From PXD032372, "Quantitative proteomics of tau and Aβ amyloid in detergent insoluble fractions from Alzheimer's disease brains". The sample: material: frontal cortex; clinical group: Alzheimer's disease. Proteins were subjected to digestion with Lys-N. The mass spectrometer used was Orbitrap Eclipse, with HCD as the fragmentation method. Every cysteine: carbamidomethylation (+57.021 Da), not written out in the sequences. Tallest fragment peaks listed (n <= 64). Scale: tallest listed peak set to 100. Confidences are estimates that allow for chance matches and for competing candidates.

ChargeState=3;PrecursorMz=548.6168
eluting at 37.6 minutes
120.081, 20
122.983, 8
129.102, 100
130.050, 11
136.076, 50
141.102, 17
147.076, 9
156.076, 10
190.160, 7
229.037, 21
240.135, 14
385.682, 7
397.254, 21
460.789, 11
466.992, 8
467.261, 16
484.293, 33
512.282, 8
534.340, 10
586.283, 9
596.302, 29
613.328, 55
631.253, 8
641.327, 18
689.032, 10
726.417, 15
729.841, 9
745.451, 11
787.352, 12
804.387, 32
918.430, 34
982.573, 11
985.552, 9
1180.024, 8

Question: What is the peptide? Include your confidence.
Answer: KQLNEINYEDHKL (confidence 99%)

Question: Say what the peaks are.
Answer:
mz,ion
120.081,b2-H2O++
136.076,imm(Y)
240.135,b2-NH3
397.254,y3
467.261,b4-NH3
484.293,b4
512.282,y4
596.302,b5-NH3
613.328,b5
641.327,y5
726.417,b6
787.352,y6-NH3
804.387,y6
918.430,y7

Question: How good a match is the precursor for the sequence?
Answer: The calculated value is m/z 548.6178, and the resulting error is -1.8 ppm.